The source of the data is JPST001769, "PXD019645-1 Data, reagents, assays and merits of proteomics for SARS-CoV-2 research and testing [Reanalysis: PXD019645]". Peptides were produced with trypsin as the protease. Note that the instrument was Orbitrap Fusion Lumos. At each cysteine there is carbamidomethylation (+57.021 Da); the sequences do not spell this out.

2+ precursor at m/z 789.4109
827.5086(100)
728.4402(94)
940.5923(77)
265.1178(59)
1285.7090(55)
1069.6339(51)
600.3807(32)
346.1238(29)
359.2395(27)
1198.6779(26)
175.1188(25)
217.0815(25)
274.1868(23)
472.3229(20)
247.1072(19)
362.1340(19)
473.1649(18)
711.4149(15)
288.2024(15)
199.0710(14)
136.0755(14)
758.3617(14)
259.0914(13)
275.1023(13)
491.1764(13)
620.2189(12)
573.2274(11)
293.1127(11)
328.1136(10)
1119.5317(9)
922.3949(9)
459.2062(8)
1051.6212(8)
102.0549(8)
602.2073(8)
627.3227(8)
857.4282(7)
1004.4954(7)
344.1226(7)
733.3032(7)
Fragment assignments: y1 +R at 175.1188, y2 +L at 288.2024, y3 +A at 359.2395, y4 +L at 472.3229, y5 +Q at 600.3807, y6 +Q at 728.4402, y7 +V at 827.5086, y8 +L at 940.5923, y9 +E at 1069.6339, y10 +E at 1198.6779, y11 +S at 1285.7090, b2 +EY at 293.1127, y6-NH3 at 711.4149, y9-H2O at 1051.6212, b2-H2O at 275.1023, b3-H2O at 362.1340, b4-H2O at 491.1764, b5-H2O at 620.2189, b6-H2O at 733.3032, a1 at 102.0549, a2 at 265.1178, internal SE-H2O at 199.0710, internal SE at 217.0815, internal EE at 259.0914, internal SEE-H2O at 328.1136, internal SEE at 346.1238, internal SEEL at 459.2062, Y immonium at 136.0755
Top candidate: EYSEELVQQLALR
Probability: 99%
Other contenders: nothing close
Molecular formula: C69H112N18O24; Matched intensity: 85%; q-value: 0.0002; Stretches of unproven order: E1-Y2